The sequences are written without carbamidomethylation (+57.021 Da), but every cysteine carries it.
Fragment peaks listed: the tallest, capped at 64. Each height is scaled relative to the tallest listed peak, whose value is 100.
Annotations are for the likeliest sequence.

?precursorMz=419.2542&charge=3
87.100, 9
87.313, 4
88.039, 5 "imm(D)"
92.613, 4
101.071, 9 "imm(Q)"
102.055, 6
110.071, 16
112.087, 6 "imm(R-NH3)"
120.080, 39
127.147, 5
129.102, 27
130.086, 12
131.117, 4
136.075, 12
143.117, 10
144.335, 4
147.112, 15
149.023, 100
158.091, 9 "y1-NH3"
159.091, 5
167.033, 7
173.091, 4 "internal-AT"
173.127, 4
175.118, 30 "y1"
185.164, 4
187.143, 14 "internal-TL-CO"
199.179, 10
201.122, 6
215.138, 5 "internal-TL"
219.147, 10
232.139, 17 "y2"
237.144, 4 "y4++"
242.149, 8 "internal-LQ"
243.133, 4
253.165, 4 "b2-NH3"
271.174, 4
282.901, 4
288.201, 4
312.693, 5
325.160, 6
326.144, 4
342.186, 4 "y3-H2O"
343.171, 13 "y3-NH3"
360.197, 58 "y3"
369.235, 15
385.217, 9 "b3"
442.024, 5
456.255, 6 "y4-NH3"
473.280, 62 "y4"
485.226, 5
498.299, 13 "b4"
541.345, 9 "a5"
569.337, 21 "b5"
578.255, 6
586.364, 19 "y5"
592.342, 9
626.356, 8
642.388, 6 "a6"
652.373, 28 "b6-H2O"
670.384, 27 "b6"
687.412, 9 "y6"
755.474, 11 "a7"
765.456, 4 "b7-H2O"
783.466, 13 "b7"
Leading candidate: LRDLATLLQGR, 99%
Modified residues: none | Chemical formula: C54H98N18O16 | Theoretical neutral mass: 1254.7408 Da | Precursor mass error: -0.0 ppm | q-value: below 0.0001 | Source protein: E3 ubiquitin protein ligase (RNF40, A0A671W5H6) | Residues: 329-339 | Order not shown by the fragments: L1-D3

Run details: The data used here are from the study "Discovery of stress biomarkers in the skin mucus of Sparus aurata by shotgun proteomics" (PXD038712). Sample source (organism): Sparus aurata. Protease: trypsin. Recorded on Q Exactive.